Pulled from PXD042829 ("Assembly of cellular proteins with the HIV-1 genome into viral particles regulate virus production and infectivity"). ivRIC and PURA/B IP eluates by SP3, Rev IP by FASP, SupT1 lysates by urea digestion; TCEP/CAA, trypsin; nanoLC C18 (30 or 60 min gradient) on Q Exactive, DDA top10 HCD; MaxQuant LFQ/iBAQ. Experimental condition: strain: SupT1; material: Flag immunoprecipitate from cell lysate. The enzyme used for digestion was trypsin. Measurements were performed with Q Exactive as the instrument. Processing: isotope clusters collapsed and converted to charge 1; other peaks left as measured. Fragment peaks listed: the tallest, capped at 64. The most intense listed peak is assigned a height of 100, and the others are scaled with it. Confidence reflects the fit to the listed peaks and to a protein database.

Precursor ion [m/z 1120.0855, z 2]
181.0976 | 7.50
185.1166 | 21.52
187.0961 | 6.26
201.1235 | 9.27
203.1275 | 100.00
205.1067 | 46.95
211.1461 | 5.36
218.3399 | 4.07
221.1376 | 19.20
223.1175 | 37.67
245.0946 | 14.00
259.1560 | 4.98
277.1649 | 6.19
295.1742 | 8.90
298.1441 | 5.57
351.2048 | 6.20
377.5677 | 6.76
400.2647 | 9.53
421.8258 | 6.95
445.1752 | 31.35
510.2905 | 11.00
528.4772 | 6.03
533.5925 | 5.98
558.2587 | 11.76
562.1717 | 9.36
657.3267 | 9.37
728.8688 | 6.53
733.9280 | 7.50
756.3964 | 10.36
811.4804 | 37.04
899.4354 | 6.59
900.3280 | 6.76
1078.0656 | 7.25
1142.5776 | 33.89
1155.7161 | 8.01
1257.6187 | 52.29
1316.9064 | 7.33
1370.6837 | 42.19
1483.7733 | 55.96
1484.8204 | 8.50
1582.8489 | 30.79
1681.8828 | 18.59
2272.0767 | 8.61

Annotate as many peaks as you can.
y3 +PKR 400.2647, y7 811.4804, y10 +SED 1142.5776, y11 +D 1257.6187, y12 +L 1370.6837, y13 +L 1483.7733, y14 +V 1582.8489, b2 +M[Oxidation]P 245.0946, b4 +AE 445.1752, b5 +I 558.2587, b6 +V 657.3267, b7 +V 756.3964, b2-CH4SO 181.0976, int(SL) 201.1235, int(LP) 211.1461, int(PAEIV) 510.2905

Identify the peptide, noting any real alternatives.
M[Oxidation]PAEIVVLLDSEDNPSLPKR
Conf.: 99%

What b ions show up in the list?
b2, b4, b5, b6 and b7.

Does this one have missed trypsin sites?
missed=1; after K19.

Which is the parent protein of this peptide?
Spindlin interactor and repressor of chromatin-binding protein (SPINDOC, Q9BUA3), residues 171 to 190.